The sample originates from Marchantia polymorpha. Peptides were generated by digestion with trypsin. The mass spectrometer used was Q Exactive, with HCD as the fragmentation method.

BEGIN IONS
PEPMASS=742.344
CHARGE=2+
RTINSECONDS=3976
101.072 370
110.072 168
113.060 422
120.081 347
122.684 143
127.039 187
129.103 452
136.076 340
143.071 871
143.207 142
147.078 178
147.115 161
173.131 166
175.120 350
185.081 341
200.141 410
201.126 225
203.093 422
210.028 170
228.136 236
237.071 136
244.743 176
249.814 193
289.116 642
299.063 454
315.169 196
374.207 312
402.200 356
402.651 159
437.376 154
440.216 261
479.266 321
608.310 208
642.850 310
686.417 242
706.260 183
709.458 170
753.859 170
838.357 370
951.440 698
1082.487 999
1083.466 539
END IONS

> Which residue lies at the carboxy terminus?
K = lysine.

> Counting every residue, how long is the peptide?
It contains 13 residues.

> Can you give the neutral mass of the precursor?
Take the m/z, subtract 1.00728, multiply what remains by 2, and you get 1482.673 Da.

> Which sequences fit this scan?
1. SSNIMLDDEFNAK (very high)

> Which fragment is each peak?
1082.487: y9
951.440: y8
289.116: b3
129.103: y1-H2O
200.141: y2-H2O
838.357: y7
402.200: b4
120.081: imm(F)
479.266: y4
374.207: a4
201.126: y2-NH3
608.310: y5
315.169: y3-NH3
147.078: a2
147.115: y1

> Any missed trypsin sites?
Missed cleavages: none.

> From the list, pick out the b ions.
b3 and b4.

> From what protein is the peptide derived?
Protein kinase domain-containing protein (Mp_4g21350, A0AAF6BC99), residues 464 to 476 (not unique: other genes encoding it, 1).